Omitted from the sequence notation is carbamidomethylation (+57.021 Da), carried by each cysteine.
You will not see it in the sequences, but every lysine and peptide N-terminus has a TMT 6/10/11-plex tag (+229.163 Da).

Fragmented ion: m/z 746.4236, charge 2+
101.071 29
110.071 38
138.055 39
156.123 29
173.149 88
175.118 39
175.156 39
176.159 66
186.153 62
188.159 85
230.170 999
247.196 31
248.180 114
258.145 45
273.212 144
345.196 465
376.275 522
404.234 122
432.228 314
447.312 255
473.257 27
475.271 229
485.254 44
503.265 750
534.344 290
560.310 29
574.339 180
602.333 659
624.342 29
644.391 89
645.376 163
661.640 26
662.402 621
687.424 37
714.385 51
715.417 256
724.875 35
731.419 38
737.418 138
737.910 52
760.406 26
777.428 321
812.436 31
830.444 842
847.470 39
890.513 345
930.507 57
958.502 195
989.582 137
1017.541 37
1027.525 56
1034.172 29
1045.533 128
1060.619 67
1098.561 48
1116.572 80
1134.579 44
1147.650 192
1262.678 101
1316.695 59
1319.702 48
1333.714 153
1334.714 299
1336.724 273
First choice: DSAVLDQSAK - 0.99
Modified residues: only the fixed ones
Molecular formula: C58[13C]8H112N14[15N]2O22
Mass error: -1.3 ppm
Explained intensity: 81%
Bonds covered: 9 of 9
Source protein: Rab11 family-interacting protein 5 (Rab11fip5, Q8R361)
Taxon: Mus musculus
Labelled peaks:
376.275 → y1 +K
447.312 → y2 +A
534.344 → y3 +S
662.402 → y4 +Q
777.428 → y5 +D
890.513 → y6 +L
989.582 → y7 +V
1060.619 → y8 +A
1147.650 → y9 +S
345.196 → b1 +D
432.228 → b2 +S
503.265 → b3 +A
602.333 → b4 +V
715.417 → b5 +L
830.444 → b6 +D
958.502 → b7 +Q
1045.533 → b8 +S
1116.572 → b9 +A
644.391 → y4-H2O
645.376 → y4-NH3
760.406 → y5-NH3
485.254 → b3-H2O
812.436 → b6-H2O
1027.525 → b8-H2O
1098.561 → b9-H2O
404.234 → a2
475.271 → a3
574.339 → a4
687.424 → a5
930.507 → a7
1017.541 → a8
737.418 → p-H2O^2
737.910 → p-NH3^2
258.145 → internal SAV
101.071 → immonium Q
230.170 → intact tag

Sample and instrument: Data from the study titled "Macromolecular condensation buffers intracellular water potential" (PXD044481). The material is from Mus musculus. Experimental condition: material: primary lung fibroblasts; tmt channels: control, hypoosmotic, hyperosmotic, low temperature, high temperature (duplicates) mixed in one run. Proteolysis was carried out with trypsin. MS instrument: Q Exactive | fragmentation: HCD.